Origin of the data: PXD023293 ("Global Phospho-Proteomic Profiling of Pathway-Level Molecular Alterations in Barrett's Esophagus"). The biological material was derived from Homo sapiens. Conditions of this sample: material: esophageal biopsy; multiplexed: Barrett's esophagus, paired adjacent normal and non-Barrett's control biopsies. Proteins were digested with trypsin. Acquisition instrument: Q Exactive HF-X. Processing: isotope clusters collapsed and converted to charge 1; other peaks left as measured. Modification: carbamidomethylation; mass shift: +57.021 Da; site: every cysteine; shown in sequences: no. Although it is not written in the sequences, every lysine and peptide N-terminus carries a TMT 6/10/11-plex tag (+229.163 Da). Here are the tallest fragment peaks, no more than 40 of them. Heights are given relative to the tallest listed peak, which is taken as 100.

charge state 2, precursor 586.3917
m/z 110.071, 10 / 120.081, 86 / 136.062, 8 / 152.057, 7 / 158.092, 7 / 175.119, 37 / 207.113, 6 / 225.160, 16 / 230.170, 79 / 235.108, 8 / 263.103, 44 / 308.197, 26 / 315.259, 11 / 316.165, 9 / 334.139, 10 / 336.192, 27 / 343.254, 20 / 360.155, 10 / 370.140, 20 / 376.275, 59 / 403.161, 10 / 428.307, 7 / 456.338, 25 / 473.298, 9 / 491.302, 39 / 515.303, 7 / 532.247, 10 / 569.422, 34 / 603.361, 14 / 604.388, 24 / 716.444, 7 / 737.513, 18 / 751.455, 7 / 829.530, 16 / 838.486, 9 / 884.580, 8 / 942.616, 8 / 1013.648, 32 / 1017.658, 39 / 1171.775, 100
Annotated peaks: y1 +R (175.119), y5 (603.361), y6 +L (716.444), y7 +L (829.530), b1 +L (343.254), b2 +L (456.338), b3 +L (569.422), b5 +PA (737.513), b6 +F (884.580), y1-NH3 (158.092), a1 (315.259), precursor (1171.775), internal PAF (316.165), imm. F (120.081), intact tag (230.170)
ID: LLLPAFLR 0.99
Calculated monoisotopic mass: 1170.7692 Da | Precursor error: -0.3 ppm | Matched intensity: 51% | Source protein: Rap guanine nucleotide exchange factor-like 1 (RAPGEFL1, Q9UHV5) | Location: 62-69 | Protein's organism: Homo sapiens | Neutral mass: 1170.769 Da